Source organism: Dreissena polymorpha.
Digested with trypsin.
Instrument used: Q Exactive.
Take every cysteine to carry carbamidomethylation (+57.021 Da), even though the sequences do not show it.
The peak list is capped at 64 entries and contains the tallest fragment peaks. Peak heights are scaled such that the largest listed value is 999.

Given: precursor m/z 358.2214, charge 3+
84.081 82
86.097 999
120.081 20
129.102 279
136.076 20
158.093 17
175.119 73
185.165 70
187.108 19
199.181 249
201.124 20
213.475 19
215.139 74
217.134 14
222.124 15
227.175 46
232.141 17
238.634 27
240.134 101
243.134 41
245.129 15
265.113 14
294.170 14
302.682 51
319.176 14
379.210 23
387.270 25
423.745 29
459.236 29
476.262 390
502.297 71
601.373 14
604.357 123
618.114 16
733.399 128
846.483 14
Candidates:
  IIIEKPFGR (confident, 99%)
Theoretical neutral mass: 1071.6441 Da | Matched intensity: 78% | Residues the ladder does not order: none
Annotated peaks:
mz,ion
86.097,Imm-L/I
476.262,y4
199.181,a2
733.399,y6
604.357,y5
84.081,Imm-K-NH3
215.139,internal IE-CO
175.119,y1
302.682,y5 2+
227.175,b2
243.134,internal IE
423.745,y7 2+
459.236,y4-NH3
238.634,y4 2+
379.210,y3
120.081,Imm-F
158.093,y1-NH3
232.141,y2
245.129,internal PF
217.134,internal PF-CO
294.170,y5-NH3 2+
846.483,y7